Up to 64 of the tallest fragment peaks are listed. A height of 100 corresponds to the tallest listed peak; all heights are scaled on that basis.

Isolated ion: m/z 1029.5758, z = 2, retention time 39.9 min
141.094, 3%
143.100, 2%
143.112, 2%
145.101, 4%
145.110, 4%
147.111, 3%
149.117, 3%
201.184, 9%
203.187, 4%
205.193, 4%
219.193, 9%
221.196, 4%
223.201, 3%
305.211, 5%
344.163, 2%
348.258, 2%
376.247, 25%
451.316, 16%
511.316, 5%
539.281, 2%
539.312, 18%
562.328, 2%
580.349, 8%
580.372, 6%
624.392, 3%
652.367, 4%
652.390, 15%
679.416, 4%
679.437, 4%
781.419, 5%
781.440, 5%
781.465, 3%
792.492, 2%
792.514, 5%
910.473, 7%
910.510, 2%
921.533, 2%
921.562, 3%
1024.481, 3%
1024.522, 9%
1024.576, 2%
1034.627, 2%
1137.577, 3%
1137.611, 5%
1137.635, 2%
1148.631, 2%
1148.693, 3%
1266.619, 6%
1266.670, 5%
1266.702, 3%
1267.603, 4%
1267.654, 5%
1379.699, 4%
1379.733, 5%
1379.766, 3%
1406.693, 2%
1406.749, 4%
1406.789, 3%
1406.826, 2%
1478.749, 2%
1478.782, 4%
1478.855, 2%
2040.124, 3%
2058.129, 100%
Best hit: [iTRAQ8plex]-AYIEENLELVEK[iTRAQ8plex] - 99%
PTMs: an iTRAQ 8-plex tag on the N-terminus and an iTRAQ 8-plex tag on K12; Chemical formula: C79[13C]14H152N20[15N]2O29; Calculated monoisotopic mass: 2057.1506 Da; Precursor error: -6.6 ppm; Bonds covered: 11 of 11; Order not fixed by the main ion series: none
Fragment annotation: 451.316 -> y1; 580.372 -> y2; 679.437 -> y3; 792.514 -> y4; 921.562 -> y5; 1034.627 -> y6; 1148.693 -> y7; 1406.749 -> y9; 376.247 -> b1; 539.312 -> b2; 652.390 -> b3; 781.440 -> b4; 910.473 -> b5; 1024.522 -> b6; 1137.611 -> b7; 1266.670 -> b8; 1379.733 -> b9; 1478.782 -> b10; 348.258 -> a1; 511.316 -> a2; 624.392 -> a3; 305.211 -> intact tag

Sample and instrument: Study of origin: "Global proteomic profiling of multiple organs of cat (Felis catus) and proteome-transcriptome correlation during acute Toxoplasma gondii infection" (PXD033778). Sample source (organism): Felis catus. Sample details: time: 7 days post-infection. The peptides result from digestion with trypsin. The instrument used was TripleTOF 5600.